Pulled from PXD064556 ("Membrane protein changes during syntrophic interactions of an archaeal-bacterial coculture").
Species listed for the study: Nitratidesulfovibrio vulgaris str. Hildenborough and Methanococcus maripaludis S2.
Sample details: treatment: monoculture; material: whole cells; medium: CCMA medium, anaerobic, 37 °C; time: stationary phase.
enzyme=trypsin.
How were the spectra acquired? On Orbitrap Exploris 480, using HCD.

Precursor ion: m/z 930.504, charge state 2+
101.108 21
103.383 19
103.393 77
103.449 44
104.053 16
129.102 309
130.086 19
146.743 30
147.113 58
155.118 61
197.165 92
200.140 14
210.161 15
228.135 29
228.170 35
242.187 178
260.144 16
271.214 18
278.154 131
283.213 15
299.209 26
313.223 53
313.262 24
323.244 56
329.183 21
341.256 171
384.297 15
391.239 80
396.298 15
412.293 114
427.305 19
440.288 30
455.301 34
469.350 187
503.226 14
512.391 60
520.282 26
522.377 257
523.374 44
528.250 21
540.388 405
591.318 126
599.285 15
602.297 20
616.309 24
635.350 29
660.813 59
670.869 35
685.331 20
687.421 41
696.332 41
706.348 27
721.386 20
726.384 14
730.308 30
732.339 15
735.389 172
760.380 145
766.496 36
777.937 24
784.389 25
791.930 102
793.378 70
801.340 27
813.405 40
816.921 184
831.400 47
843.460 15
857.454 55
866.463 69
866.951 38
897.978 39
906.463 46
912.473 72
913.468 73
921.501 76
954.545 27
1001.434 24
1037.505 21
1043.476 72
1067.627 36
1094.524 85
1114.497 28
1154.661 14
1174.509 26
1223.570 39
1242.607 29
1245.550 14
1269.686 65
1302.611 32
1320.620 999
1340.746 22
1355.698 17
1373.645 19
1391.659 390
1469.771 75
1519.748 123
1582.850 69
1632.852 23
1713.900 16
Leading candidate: KVIKAPEGMLSDAEIMK
P(correct): 99%
Modified residues: none; Chemical formula: C81H142N20O25S2; Intensity explained: 79%; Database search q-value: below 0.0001; Measured neutral mass: 1858.993 Da
Identified fragments: a1 = 101.11 | immonium M = 104.05 | y1-H2O = 129.10 | y1-NH3 = 130.09 | y1 = 147.11 | internal-KA = 200.14 | b2-H2O = 210.16 | b2 = 228.17 | internal-IK = 242.19 | y2-H2O = 260.14 | y2 = 278.15 | internal-IKA = 313.22 | a3 = 313.26 | b3-H2O = 323.24 | b3 = 341.26 | y3 = 391.24 | internal-VIKA = 412.29 | b4 = 469.35 | a5 = 512.39 | y4 = 520.28 | b5-H2O = 522.38 | internal-PEGML = 528.25 | b5 = 540.39 | y5 = 591.32 | b12++ = 635.35 | y12++ = 660.81 | b13++ = 670.87 | y13++ = 696.33 | y6 = 706.35 | b14-H2O++ = 726.38 | b14++ = 735.39 | y14++ = 760.38 | b15++ = 791.93 | y7 = 793.38 | y15++ = 816.92 | b16++ = 857.45 | y16++ = 866.46 | y8 = 906.46 | precursor-H2O++ = 921.50 | b9 = 954.55 | y9 = 1037.51 | b10 = 1067.63 | y10 = 1094.52 | b11 = 1154.66 | y11 = 1223.57 | b12 = 1269.69 | y12-H2O = 1302.61 | y12 = 1320.62 | y13-H2O = 1373.65 | y13 = 1391.66 | b14 = 1469.77 | y14 = 1519.75 | b15 = 1582.85 | y15 = 1632.85 | b16 = 1713.90